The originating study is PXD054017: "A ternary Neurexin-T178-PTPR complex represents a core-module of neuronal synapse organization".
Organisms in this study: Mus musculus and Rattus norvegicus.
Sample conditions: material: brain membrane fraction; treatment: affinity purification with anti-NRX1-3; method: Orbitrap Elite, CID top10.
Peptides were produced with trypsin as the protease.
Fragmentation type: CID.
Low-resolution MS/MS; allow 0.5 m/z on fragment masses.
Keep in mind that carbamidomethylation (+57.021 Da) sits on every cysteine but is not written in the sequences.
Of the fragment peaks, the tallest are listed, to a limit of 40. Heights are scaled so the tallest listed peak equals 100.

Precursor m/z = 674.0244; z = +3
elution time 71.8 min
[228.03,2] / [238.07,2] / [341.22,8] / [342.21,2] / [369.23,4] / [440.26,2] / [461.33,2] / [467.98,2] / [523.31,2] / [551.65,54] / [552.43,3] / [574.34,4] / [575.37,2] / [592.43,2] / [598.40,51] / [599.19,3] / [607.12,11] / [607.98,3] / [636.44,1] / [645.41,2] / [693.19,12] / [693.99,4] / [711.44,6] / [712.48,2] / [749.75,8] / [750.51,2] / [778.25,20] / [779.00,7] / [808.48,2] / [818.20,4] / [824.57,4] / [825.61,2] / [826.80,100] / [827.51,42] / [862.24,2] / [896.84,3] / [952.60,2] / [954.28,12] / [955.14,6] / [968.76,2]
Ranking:
- IDS[-18.0106]APGLGDFLQLHIEQGK	50%
- ID[-18.0106]SAPGLGDFLQLHIEQGK	35%
Ions assigned under the best match:
* 341.22 = a4
* 369.23 = b4
* 461.33 = y4
* 523.31 = b6
* 551.65 = y15(3+)
* 574.34 = y5
* 607.12 = y10(2+)
* 693.19 = y12(2+)
* 711.44 = y6
* 712.48 = y6 13C
* 778.25 = y14(2+)
* 808.48 = b9
* 824.57 = y7
* 825.61 = y7 13C
* 826.80 = y15(2+)
* 952.60 = y8
* 954.28 = y18(2+)